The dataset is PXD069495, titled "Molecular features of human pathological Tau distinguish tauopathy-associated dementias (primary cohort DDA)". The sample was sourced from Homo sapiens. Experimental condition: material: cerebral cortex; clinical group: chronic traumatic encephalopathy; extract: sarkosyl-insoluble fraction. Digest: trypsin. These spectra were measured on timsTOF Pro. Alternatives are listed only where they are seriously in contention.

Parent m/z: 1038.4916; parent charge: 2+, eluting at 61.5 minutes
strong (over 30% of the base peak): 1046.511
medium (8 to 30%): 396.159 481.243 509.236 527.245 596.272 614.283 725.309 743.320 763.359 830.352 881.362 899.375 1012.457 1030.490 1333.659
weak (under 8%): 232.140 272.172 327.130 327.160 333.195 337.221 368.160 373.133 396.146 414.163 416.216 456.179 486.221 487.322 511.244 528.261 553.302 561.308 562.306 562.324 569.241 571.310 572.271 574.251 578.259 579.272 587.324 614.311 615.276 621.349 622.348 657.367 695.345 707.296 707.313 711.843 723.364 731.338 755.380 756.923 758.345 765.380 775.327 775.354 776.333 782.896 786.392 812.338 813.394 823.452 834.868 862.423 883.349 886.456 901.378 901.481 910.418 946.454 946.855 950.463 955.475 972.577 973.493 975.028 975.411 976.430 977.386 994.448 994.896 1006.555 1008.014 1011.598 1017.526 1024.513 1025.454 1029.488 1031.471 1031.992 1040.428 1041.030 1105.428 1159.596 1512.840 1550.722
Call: (-17.03)-QGTGSLSESSIPSVSDTSTPR (0.99)
Modifications: cyclisation to pyroglutamate on the N-terminus
Molecular formula: C84H138N24O37
Theoretical neutral mass: 2074.9655 Da
Error: +1.5 ppm
Share of listed intensity explained: 60%
Bonds covered: 11 of 20
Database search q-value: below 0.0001
Protein's organism: Homo sapiens
Precursor neutral mass: 2074.969 Da
Order not fixed by the main ion series: Q1-G4, P12-S13, S15-T19, P20-R21
Fragment matches: 272.172 y2 | 763.359 y7 | 862.423 y8 | 1046.511 y10 | 1159.596 y11 | 1333.659 y13 | 327.130 b4 | 414.163 b5 | 527.245 b6 | 614.283 b7 | 743.320 b8 | 830.352 b9 | 509.236 b6-H2O | 596.272 b7-H2O | 725.309 b8-H2O | 812.338 b9-H2O | 899.375 b10-H2O | 1012.457 b11-H2O | 1029.488 parent-H2O++ | 486.221 int. PSVSD